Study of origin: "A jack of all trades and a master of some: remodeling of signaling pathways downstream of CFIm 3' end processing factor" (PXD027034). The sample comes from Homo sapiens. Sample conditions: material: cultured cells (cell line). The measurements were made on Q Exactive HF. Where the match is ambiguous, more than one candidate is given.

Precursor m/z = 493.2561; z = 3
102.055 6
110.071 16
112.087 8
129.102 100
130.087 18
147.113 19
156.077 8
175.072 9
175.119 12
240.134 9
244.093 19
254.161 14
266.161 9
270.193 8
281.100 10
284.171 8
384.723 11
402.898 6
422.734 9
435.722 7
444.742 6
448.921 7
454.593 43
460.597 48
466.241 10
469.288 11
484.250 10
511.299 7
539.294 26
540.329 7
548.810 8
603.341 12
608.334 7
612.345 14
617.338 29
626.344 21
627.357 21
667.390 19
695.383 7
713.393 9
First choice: RLS(ph)AEKTKAEHK (confidence 0.99)
Modified residues: phosphorylation on S3 | Calculated mass: 1476.7450 Da | Error: +1.0 ppm | Source protein: Biorientation of chromosomes in cell division protein 1-like 1 (BOD1L1, Q8NFC6) | Protein positions: 830-841 | Species: Homo sapiens | Observed mass: 1476.746 Da | Residues the ladder does not order: R1-L2, S3-K6, A9-E10
Interpreted peaks: imm(E) 102.06, imm(H) 110.07, imm(R-NH3) 112.09, y1-H2O 129.10, y1-NH3 130.09, y1 147.11, y2-H2O 266.16, b2 270.19, y2 284.17, b7-H3PO4 2+ 384.72, parent-H3PO4 3+ 460.60, y4-H2O 466.24, y4 484.25, b5-H3PO4 539.29, b10-H3PO4 2+ 548.81, y5 612.35, b11-H3PO4 2+ 617.34, b6-H3PO4 667.39, y6-H2O 695.38, y6 713.39